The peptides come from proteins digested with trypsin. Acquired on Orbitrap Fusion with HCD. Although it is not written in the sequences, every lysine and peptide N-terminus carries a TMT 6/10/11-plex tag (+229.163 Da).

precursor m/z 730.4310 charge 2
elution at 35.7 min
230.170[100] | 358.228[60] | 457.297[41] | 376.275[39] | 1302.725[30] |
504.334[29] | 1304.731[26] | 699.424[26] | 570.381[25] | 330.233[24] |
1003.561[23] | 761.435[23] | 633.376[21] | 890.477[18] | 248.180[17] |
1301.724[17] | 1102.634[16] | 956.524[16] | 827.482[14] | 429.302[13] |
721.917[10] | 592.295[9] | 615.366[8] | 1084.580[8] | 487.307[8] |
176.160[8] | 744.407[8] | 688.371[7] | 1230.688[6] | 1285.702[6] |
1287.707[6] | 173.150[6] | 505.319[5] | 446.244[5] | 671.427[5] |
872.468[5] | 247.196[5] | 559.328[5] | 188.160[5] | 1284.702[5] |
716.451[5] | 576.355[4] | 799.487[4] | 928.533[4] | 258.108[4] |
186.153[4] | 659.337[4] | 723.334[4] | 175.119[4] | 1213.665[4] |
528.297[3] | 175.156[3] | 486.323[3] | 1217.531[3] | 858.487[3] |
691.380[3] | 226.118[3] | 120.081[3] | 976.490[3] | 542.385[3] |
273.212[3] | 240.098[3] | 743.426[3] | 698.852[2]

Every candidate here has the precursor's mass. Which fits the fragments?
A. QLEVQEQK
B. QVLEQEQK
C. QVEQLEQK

Answer B: QVLEQEQK. Tally of matched b and y ions: 10 for A, 14 for B and 10 for C.

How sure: 0.99
Peaks accounted for: y1+ 376.275, y2+ 504.334, y3+ 633.376, y4+ 761.435, y5+ 890.477, y6+ 1003.561, y7+ 1102.634, b1+ 358.228, b2+ 457.297, b3+ 570.381, b4+ 699.424, b5+ 827.482, b6+ 956.524, b7+ 1084.580, y2-H2O+ 486.323, y2-NH3+ 487.307, y3-H2O+ 615.366, y4-H2O+ 743.426, y4-NH3+ 744.407, y5-H2O+ 872.468, a1+ 330.233, a2+ 429.302, a3+ 542.385, a4+ 671.427, a5+ 799.487, a6+ 928.533, precursor-NH3++ 721.917, internal EQ-H2O 240.098, internal EQ 258.108, intact tag 230.170